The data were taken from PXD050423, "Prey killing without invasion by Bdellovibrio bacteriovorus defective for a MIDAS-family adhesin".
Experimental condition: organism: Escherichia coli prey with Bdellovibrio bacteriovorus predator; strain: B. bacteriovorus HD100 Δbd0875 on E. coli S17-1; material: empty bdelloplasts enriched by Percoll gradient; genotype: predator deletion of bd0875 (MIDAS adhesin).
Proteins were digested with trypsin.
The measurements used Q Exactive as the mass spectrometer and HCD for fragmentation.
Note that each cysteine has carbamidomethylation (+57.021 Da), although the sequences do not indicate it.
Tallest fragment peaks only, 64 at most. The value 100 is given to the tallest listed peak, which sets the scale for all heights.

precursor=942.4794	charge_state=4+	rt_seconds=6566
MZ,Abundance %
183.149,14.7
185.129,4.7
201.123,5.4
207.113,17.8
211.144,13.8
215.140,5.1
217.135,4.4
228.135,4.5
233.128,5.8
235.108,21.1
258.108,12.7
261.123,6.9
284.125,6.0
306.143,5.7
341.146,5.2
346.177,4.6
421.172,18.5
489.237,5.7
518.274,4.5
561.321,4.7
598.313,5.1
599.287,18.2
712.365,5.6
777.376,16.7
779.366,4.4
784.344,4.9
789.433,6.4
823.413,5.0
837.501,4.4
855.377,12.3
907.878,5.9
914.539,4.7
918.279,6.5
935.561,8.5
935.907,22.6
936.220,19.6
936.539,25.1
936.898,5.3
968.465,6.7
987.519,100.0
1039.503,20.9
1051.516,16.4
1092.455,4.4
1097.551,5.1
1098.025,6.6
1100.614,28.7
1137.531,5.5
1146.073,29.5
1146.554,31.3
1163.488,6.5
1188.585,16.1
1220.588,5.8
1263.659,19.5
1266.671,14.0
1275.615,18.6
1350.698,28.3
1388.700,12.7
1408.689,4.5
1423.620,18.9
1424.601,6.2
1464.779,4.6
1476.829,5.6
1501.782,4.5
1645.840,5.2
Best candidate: VKPFIEHCALAPLPGEGSFAGSILSHDFVEAALMR (strong)
Modifications: only the fixed ones | Formula: C171H264N44O48S2 | Monoisotopic mass: 3765.9011 Da | Precursor mass error: -3.3 ppm | Explained intensity: 27%
Peaks accounted for:
y5	561.32
y7	789.43
y9	1051.52
y10	1188.59
y11	1275.62
y12	1388.70
y13	1501.78
y15	1645.84
y15++	823.41
y21++	1097.55
y22++	1146.07
b10++	598.31
b11	1266.67
b13	1476.83
y22-NH3++	1137.53
b2-NH3	211.14
b4-NH3++	228.14
internal-PGE	284.13
internal-SFA	306.14
internal-PGEG	341.15
internal-EGSF	421.17
internal-PFIEHC	784.34